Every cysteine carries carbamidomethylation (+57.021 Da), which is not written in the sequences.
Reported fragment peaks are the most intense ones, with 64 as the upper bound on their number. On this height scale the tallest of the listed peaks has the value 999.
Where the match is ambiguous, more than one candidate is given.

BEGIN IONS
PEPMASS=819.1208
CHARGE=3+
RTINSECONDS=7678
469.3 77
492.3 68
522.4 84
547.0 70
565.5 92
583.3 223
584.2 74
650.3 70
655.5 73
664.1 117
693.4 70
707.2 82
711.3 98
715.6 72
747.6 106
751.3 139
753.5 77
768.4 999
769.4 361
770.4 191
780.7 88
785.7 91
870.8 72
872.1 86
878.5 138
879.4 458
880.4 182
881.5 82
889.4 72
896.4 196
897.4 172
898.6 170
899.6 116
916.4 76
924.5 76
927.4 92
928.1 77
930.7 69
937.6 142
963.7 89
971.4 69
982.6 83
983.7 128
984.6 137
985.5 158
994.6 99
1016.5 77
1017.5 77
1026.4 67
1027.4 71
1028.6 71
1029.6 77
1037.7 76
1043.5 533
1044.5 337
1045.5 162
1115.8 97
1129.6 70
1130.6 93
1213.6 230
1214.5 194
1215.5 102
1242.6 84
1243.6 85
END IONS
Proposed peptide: LIK[Label:13C(6)15N(2)]EPAPDSGLLGLFQGQNSLLH, confident
Modifications: a heavy SILAC label on K3 | Molecular formula: C105[13C]6H179N27[15N]2O33 | Calculated monoisotopic mass: 2454.3362 Da | Backbone bonds with an ion: 12 of 22 | Protein: Isochorismatase domain-containing protein 2 (ISOC2, Q96AB3) | Protein positions: 183-205 | Residues whose order the peaks leave open: L1-E4, P5-G10, L21-H23
Fragment matches: y_4+ 469.3 | b_4+ 492.3 | y_9++ 522.4 | b_11++ 565.5 | y_5+ 583.3 | y_5+ M+1 584.2 | b_13++ 650.3 | y_12++ 664.1 | y_6+ 711.3 | y_7-NH3+ 751.3 | y_7+ 768.4 | y_7+ M+1 769.4 | b_15++ 780.7 | y_8-NH3+ 879.4 | y_8-NH3+ M+1 880.4 | y_17-H2O++ 889.4 | y_8+ 896.4 | b_18-H2O++ 928.1 | y_19++ 982.6 | b_10+ 1016.5 | y_9-NH3+ 1026.4 | b_20++ 1037.7 | y_9+ 1043.5 | y_9+ M+1 1044.5 | b_11+ 1129.6 | y_11+ 1213.6 | y_11+ M+1 1214.5 | b_12+ 1242.6

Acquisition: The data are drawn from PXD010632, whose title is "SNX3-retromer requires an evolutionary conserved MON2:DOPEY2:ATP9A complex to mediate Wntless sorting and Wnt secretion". The material is from Homo sapiens. Conditions of this sample: strain: RPE-1; material: cell lysate; extract: GFP nanotrap immunoprecipitation; silac channels: GFP (light), GFP-SNX3 (medium), GFP-SNX12 (heavy). Protease: trypsin. The peptide ions were fragmented by CID; the mass spectrometer was LTQ Orbitrap Velos. Expect fragment mass errors of up to 0.5 m/z.